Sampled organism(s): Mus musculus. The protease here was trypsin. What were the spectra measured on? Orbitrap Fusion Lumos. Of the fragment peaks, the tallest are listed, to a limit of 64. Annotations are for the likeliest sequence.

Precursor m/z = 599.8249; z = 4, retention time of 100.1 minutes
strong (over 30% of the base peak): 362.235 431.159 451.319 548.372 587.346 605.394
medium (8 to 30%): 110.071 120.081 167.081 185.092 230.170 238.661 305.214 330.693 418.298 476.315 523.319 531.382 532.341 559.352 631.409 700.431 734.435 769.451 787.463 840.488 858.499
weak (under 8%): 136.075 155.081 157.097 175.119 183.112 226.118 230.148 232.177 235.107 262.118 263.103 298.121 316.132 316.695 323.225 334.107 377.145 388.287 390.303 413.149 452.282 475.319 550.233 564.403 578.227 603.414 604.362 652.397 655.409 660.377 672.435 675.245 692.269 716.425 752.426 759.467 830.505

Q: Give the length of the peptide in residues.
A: Residues: 17.

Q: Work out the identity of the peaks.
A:
F immonium	120.08
int. GP	155.08
int. PS-CO	157.10
int. PS-H2O	167.08
int. PS	185.09
int. PQ	226.12
int. DF-CO	235.11
int. FN	262.12
int. DF	263.10
int. PSM-H2O	298.12
cleaved tag	305.21
int. PSM	316.13
int. SMD	334.11
b1	362.24
int. DFN	377.15
int. PSMD	431.16
y1	451.32
y2	548.37
a3	559.35
int. PSMDF	578.23
b3	587.35
y3	605.39
a4	672.44
int. PSMDFN	692.27
b4	700.43
y4-H2O	716.43
y4	734.44
a5	759.47
b5-H2O	769.45
b5	787.46
a6	830.51
b6-H2O	840.49
b6	858.50

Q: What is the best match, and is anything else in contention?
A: [TMTpro]-GPQISAPSMDFNLEGPK[TMTpro] [99%]

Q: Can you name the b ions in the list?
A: b1, b3, b4, b5 and b6.